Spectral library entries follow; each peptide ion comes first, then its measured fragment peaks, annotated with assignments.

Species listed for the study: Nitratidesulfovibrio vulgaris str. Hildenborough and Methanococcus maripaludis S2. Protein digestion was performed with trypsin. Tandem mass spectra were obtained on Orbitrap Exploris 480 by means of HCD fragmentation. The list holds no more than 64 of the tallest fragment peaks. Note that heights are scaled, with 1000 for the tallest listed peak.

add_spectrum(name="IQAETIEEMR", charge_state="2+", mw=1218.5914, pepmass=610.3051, mz=np.array([101.071,102.055,108.722,110.071,120.081,129.103,130.087,131.118,136.076,147.113,157.134,169.134,175.119,185.129,185.164,187.145,197.129,200.103,201.124,208.097,213.161,214.155,215.140,225.124,229.119,242.150,284.198,302.135,306.160,310.175,310.215,312.168,313.188,355.071,382.174,395.158,413.169,435.204,509.272,536.247,544.757,564.246,575.293,592.289,601.820,677.332,707.369,708.393,747.339,762.381,778.379,779.396,841.416,889.421,890.461,907.422,910.403,960.452,978.459,1018.525,1023.485,1035.546,1089.493,1106.520]), y=np.array([31,21,36,52,28,157,29,161,62,45,106,51,58,55,24,18,63,25,21,25,15,27,18,94,21,263,16,14,55,24,17,38,76,44,14,17,18,51,42,15,151,115,24,17,16,95,18,35,37,21,215,72,18,22,17,225,59,31,1000,17,64,18,123,71]), assignment=["imm(Q)","imm(E)","","","","","","","","","","","y1","","","int TI-28","int TI-18","int QA","","","","a2","int TI","b2-17","","b2","","int AET","y2","","","","b3","","","","","y3","","","y9-18(2+)","y4","","","","y5","","","","","y6","","","","","y7","","y8-18","y8","","","","y9-17","y9"])
Probability correct: 0.99

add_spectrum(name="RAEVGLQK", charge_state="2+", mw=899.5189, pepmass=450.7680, mz=np.array([101.071,102.055,110.071,129.067,129.090,129.102,129.114,130.086,143.118,147.113,157.110,167.118,169.016,175.120,201.087,213.124,228.146,239.151,240.135,241.118,242.151,246.183,250.124,257.165,258.145,275.172,313.684,353.217,357.189,388.257,413.235,415.215,421.239,428.261,433.238,433.739,441.761,442.254,456.259,478.226,485.285,496.254,499.294,513.279,526.818,530.304,544.343,551.803,558.333,581.342,598.368,609.330,626.363,643.378,726.427,727.419,728.439,731.409,737.395,738.385,744.435,754.421,771.452,772.436]), y=np.array([265,40,17,28,27,454,28,224,27,427,22,17,28,51,21,30,15,31,129,17,20,18,23,99,245,78,17,19,99,17,19,17,22,42,15,31,44,425,80,37,21,41,15,674,14,21,31,18,16,24,500,34,1000,165,251,111,52,29,34,25,18,498,33,105]), assignment=["imm(Q)","imm(E)","","","","y1-18","a1","y1-17","","y1","","","","","int AE","","b2","","","","int LQ","","","","y2-17","y2","b6(2+)","","b3","y3","","","","a4","","","p-18(2+)","p-17(2+)","b4","","a5","b5-17","","b5","","","y5","","","","a6","b6-17","b6","","a7","","","","b7-17","","y7","b7","",""])
Probability correct: 0.99